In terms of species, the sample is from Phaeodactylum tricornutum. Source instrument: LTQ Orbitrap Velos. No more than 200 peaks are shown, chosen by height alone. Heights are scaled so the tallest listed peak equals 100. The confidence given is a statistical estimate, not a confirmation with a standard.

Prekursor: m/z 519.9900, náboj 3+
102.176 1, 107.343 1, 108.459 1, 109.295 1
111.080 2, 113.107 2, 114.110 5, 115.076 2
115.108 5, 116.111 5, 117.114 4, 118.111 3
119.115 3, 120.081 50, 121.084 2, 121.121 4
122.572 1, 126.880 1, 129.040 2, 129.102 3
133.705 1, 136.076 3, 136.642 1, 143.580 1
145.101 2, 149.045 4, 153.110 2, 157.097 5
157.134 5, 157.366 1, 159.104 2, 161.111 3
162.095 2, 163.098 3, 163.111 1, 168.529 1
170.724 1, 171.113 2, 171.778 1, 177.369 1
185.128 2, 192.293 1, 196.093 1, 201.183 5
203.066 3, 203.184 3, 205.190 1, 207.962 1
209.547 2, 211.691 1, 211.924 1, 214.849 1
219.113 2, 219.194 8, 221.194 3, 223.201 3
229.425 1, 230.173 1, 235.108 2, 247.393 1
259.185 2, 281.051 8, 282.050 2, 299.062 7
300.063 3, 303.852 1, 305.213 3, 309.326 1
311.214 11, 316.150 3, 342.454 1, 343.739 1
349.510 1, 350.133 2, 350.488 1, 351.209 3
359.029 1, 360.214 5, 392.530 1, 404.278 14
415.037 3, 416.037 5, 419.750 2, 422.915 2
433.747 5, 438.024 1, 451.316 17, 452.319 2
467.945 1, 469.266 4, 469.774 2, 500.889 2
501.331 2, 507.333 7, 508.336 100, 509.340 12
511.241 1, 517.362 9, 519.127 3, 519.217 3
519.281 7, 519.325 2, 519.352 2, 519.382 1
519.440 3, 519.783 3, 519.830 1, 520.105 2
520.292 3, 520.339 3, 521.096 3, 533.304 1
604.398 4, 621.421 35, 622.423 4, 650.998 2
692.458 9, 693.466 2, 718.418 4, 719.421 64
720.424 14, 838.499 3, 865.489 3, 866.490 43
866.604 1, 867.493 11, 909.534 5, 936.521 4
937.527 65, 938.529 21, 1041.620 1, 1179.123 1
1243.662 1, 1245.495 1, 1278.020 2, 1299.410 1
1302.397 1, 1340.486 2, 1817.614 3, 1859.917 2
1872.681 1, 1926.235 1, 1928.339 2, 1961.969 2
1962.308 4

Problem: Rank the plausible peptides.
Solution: [+304.2054]-VLSDFALGK[+304.2054]
Match probability: 0.99
Could also be: none close

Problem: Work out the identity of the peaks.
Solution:
451.316  y1+
508.336  y2+
621.421  y3+
311.214  y3++
692.458  y4+
404.278  b1+
517.362  b2+
604.398  b3+
719.421  b4+
866.490  b5+
937.527  b6+
469.266  y6-NH3++
838.499  a5+
909.534  a6+
157.134  internal AL-CO
171.113  internal LG
185.128  internal AL
203.066  internal SD
219.113  internal FA
316.150  internal LSD
350.133  internal SDF
305.213  cleaved tag
113.107  tag reporter
114.110  tag reporter
115.108  tag reporter
116.111  tag reporter
117.114  tag reporter
118.111  tag reporter
119.115  tag reporter
121.121  tag reporter
452.319  y1+ 13C
469.774  y6-NH3++ 13C
509.340  y2+ 13C
622.423  y3+ 13C
693.466  y4+ 13C
720.424  b4+ 13C
867.493  b5+ 13C
938.529  b6+ 13C